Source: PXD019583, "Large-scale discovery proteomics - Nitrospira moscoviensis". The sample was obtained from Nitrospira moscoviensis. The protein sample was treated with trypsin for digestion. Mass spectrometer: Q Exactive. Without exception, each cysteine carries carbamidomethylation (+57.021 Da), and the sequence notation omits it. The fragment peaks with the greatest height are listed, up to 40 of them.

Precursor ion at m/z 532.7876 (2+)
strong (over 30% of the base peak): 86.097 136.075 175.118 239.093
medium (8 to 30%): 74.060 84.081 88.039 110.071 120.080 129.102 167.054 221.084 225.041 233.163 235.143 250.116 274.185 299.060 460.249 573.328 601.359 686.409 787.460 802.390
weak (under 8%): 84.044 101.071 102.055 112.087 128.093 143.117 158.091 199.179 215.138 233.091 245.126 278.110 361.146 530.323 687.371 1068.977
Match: NYTILGIDR
Certainty: 99%
PTMs: none
Theoretical neutral mass: 1063.5662 Da
Explained intensity: 48%
Bond coverage: 5 of 8
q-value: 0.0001
Protein's organism: Nitrospira moscoviensis
Residues the ladder does not order: N1-Y2, G6-D8
Peak annotations:
m/z 74.06: immonium T
m/z 86.10: immonium L/I
m/z 88.04: immonium D
m/z 112.09: immonium R-17
m/z 136.08: immonium Y
m/z 158.09: y1-17
m/z 175.12: y1
m/z 215.14: internal-TI
m/z 250.12: a2
m/z 278.11: b2
m/z 361.15: b3-18
m/z 460.25: y4
m/z 573.33: y5
m/z 686.41: y6
m/z 787.46: y7